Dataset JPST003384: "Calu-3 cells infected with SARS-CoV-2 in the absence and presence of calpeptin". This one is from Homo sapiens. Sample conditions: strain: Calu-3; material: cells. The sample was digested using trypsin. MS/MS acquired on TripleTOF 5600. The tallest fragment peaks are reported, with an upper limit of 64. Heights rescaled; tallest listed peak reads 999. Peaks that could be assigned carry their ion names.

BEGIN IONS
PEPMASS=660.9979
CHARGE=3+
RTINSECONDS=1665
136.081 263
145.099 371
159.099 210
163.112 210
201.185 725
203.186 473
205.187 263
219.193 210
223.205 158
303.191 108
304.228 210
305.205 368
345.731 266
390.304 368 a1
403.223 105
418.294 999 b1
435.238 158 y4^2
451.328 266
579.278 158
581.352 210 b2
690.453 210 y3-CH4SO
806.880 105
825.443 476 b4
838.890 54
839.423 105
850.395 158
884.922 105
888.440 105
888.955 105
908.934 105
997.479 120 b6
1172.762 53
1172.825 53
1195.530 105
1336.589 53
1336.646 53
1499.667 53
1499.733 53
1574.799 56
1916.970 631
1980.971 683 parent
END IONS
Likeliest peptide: [iTRAQ8plex]-IYEDGDDDM[Oxidation]K[iTRAQ8plex]R [95%]
Mods: an iTRAQ 8-plex tag on the N-terminus, oxidation on M9 and an iTRAQ 8-plex tag on K10; Molecular formula: C69[13C]14H133N21[15N]2O30S; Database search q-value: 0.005; From protein: Calcyclin-binding protein (CACYBP, Q9HB71); Order taken from the database: E3-D4, G5-D6, D8-R11